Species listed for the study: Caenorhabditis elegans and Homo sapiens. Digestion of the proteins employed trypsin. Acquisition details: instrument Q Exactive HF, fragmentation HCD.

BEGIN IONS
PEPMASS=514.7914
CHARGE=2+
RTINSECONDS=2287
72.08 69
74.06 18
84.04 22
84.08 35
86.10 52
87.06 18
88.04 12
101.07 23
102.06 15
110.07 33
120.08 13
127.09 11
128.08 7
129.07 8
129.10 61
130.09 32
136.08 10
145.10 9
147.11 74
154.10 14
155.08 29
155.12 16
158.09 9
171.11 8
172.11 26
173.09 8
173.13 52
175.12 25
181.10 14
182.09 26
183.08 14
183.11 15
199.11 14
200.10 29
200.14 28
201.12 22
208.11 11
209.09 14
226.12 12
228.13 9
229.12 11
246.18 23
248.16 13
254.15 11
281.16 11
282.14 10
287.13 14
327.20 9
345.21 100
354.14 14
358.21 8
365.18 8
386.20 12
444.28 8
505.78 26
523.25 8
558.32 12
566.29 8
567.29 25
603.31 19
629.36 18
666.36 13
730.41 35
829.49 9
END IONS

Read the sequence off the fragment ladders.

Precursor m/z = 514.7914, charge = 2+, neutral mass = 1027.568 Da.

y series from the C-terminal end, starting value H2O + H+ (19.018):
y1 147.11: +128.09 = K
y2 248.16: +101.05 = T
y3 345.21: +97.05 = P
y4 444.28: +99.07 = V
y5 558.32: +114.04 = N
y6 629.36: +71.04 = A
y7 730.41: +101.05 = T
y8 829.49: +99.08 = V
Last y ion to whole peptide (MH+): 199.09 = perhaps A + Q (order unknown)

Sequence with mass gaps: [199.09]VTANVPTK.

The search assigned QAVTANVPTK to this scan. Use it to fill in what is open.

199.09 = QA (calculated 199.096)
The peptide's calculated mass is 1027.566 Da.

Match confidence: almost certain, 99%
Matched peaks: 72.08 immonium V, 74.06 immonium T, 84.04 immonium Q-NH3, 84.08 immonium K-NH3, 87.06 immonium N, 101.07 a1, 129.10 y1-H2O, 130.09 y1-NH3, 145.10 internal-TA-CO, 147.11 y1, 155.08 internal-TA-H2O, 171.11 internal-AV, 172.11 a2, 173.09 internal-TA, 173.13 internal-VT-CO, 181.10 internal-PT-H2O, 182.09 b2-H2O, 183.08 b2-NH3, 183.11 internal-VT-H2O, 199.11 internal-PT, 200.10 b2, 201.12 internal-VT, 248.16 y2, 281.16 b3-H2O, 282.14 b3-NH3, 287.13 internal-TAN, 327.20 y3-H2O, 345.21 y3, 386.20 internal-VTAN, 444.28 y4, 505.78 p-H2O++, 558.32 y5, 567.29 b6-H2O, 629.36 y6, 666.36 b7-H2O, 730.41 y7, 829.49 y8